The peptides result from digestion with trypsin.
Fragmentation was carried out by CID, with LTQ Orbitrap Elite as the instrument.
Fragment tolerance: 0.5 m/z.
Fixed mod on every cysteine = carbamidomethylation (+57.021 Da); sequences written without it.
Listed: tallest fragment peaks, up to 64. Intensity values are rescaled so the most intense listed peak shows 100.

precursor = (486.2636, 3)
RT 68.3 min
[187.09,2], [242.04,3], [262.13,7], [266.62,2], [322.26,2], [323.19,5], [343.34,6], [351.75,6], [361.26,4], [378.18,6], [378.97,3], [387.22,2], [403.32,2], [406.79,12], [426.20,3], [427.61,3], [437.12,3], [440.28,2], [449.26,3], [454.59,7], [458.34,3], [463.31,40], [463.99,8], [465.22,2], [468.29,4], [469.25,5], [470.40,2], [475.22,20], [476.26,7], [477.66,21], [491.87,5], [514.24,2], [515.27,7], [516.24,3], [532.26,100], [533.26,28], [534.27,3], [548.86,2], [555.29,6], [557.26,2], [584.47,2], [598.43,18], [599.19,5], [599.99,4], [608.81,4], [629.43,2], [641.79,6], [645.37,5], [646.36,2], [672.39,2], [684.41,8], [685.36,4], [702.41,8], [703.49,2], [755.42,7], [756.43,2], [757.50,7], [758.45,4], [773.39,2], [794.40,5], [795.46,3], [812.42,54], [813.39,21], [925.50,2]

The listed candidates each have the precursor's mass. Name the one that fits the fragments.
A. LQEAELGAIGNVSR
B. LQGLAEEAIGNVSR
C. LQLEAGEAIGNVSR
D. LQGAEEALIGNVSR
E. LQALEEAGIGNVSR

Answer: E, LQALEEAGIGNVSR. Matched b and y fragment ions: 15 for A, 12 for B, 13 for C, 13 for D and 21 for E.

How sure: 99%
Marked peaks: {"262.13": "y2", "351.75": "y7^2", "361.26": "y3", "387.22": "y8^2", "406.79": "b8^2", "426.20": "b4", "463.31": "b9^2", "475.22": "y4", "476.26": "y4 iso1", "515.27": "y5-NH3", "532.26": "y5", "533.26": "y5 iso1", "555.29": "b5", "598.43": "b12^2", "641.79": "b13^2", "645.37": "y6", "646.36": "y6 iso1", "672.39": "y13^2", "684.41": "b6 or y7-H2O", "702.41": "y7", "703.49": "y7 iso1", "755.42": "b7", "773.39": "y8", "794.40": "b8-H2O", "795.46": "b8-H2O iso1", "812.42": "b8", "813.39": "b8 iso1", "925.50": "b9"}